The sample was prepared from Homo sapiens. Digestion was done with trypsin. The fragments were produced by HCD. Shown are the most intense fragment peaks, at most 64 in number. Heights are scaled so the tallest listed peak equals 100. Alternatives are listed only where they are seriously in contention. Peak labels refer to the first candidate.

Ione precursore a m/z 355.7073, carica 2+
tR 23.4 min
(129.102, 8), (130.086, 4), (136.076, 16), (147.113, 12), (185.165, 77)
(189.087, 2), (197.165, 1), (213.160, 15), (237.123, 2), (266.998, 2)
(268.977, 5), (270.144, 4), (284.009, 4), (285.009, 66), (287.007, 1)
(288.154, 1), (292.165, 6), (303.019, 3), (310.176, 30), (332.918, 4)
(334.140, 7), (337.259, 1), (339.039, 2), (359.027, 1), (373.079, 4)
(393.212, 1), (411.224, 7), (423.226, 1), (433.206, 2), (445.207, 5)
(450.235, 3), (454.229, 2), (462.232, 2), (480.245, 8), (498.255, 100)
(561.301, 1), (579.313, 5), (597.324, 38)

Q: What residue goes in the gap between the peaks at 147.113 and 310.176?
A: Gap of 163.063 observed, consistent with residue mass 163.063 for tyrosine (Y).

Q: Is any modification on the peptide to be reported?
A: Negative.

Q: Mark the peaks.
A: 147.113 (y1), 310.176 (y2), 411.224 (y3), 498.255 (y4), 597.324 (y5), 213.160 (b2), 129.102 (y1-H2O), 130.086 (y1-NH3), 292.165 (y2-H2O), 393.212 (y3-H2O), 480.245 (y4-H2O), 579.313 (y5-H2O), 185.165 (a2), 189.087 (int(ST)), 270.144 (int(VST-H2O)), 288.154 (int(VST)), 136.076 (immonium Y)

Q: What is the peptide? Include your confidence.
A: LVSTYK, probability 99%

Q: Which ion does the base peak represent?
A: m/z 498.255 is identified as y4, representing the last 4 residues (STYK), charge 1+.

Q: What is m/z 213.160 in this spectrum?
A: m/z 213.160, ion b2, the first 2 residues (LV), charge 1+.

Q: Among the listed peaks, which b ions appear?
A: b2.

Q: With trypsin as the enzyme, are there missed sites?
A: Zero.